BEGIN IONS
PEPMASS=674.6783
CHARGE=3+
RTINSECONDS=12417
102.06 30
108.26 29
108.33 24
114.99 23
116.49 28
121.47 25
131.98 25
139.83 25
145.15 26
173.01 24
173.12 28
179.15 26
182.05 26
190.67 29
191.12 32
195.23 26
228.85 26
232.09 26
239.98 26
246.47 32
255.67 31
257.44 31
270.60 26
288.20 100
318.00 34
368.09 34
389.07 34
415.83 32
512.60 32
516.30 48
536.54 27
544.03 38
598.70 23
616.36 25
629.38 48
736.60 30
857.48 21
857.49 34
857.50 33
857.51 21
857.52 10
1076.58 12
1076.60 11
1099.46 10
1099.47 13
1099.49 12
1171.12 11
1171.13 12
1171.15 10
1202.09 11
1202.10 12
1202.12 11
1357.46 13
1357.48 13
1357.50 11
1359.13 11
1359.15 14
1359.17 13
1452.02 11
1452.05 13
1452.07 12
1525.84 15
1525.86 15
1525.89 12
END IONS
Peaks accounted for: 288.20 -> y2 +LR; 516.30 -> b3 +(tmt)-QAS; 629.38 -> b4 +I; 857.50 -> b6 +LD
Suggested sequence: (tmt)-QASILDMMNSAVEDLR
Assignment confidence: 0.45
Lower-ranked matches: (tmt)-QASILDMMNSAVEDIR (0.45)

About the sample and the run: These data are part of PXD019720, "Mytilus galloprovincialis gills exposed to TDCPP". This sample is of Mytilus galloprovincialis origin. Experimental condition: run type: fraction series; material: gills; mixed conditions: control, solvent control (acetone) and TDCPP 10 µg/L at 7 and 28 days; extract: high pH reversed-phase peptide fraction; fraction: fraction 5. The enzyme used for digestion was trypsin. The instrument used was LTQ Orbitrap Elite.